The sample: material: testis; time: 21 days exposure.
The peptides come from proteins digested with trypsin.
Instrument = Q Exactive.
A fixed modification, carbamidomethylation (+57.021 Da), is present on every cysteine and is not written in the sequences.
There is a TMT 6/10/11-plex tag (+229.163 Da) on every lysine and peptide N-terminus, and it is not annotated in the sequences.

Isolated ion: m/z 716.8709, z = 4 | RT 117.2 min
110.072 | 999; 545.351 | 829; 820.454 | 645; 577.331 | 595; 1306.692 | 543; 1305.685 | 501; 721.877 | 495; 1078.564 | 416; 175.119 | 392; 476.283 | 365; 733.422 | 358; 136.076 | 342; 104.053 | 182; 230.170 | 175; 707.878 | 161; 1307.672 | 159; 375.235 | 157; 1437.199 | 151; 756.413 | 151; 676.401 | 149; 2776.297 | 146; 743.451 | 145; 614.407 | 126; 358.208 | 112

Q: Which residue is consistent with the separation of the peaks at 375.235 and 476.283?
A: The residue matching the gap of 101.048 is threonine (T), residue mass 101.048.

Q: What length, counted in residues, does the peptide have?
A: The peptide has 25 residues.

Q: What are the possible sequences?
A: LTTPTYGDLNHLVSATMSGVTTSLR (strong, 90%)

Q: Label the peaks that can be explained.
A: imm H (110.072), b3 (545.351), y8 (820.454), y5 (577.331), b10 isotope (1306.692), b10 (1305.685), b11^2+ (721.877), b8 (1078.564), y1 (175.119), y4 (476.283), y7 (733.422), imm Y (136.076), imm M (104.053), cleaved tag (230.170), y3 (375.235), y6 (676.401), b5 (743.451), y3-NH3 (358.208)

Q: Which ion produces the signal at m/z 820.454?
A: The annotation at m/z 820.454 is y8, which stands for the last 8 residues (SGVTTSLR), charge 1+.

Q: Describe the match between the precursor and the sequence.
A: With a calculated m/z of 716.8811, the error comes to -14.2 ppm.